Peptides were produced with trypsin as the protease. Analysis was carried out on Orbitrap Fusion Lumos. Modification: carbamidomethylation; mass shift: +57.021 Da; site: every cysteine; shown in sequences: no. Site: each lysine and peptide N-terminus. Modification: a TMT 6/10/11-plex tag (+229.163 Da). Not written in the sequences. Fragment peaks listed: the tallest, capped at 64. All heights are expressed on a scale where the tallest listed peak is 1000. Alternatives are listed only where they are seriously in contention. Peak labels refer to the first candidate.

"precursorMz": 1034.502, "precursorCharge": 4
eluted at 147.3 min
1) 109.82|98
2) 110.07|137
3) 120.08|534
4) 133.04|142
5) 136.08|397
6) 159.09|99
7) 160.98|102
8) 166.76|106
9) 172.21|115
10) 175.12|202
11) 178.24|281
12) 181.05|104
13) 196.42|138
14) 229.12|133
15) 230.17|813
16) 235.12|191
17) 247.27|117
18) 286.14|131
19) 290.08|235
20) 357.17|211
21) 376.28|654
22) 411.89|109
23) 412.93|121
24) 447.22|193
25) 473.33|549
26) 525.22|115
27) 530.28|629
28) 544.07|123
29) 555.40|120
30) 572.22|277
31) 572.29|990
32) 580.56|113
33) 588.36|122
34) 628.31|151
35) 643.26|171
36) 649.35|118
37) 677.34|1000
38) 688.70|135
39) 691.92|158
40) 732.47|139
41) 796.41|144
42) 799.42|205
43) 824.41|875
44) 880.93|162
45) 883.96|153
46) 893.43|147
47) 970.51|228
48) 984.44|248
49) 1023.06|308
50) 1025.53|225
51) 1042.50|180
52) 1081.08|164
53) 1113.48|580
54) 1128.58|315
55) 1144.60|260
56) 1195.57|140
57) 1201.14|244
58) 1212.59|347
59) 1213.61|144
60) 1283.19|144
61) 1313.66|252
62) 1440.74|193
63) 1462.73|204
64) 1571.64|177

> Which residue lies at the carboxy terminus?
Residue: arginine (R).

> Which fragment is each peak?
y1 +R 175.12; y4 +PHY 572.29; y6 +QV 799.42; y8 +NE 1042.50; y11 +TGL 1313.66; y15^2 1023.06; y17^2 +QD 1144.60; y18^2 +I 1201.14; b3 +GNE 530.28; b4 +F 677.34; b5 +F 824.41; b6 +C 984.44; b7 +E 1113.48; b11 1571.64; a4 649.35; internal EV 229.12; internal PH 235.12; internal CE 290.08; internal IQD 357.17; H immonium 110.07; F immonium 120.08; C(cam) immonium 133.04; Y immonium 136.08; intact tag 230.17

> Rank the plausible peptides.
* GNEFFCEVDEDYIQDKFNLTGLNEQVPHYR - 99%

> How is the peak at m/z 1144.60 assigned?
m/z 1144.60 is labelled y17^2, which refers to the last 17 residues (QDKFNLTGLNEQVPHYR), charge 2+.

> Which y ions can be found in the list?
y1, y4, y6, y8, y11, y15, y17 and y18.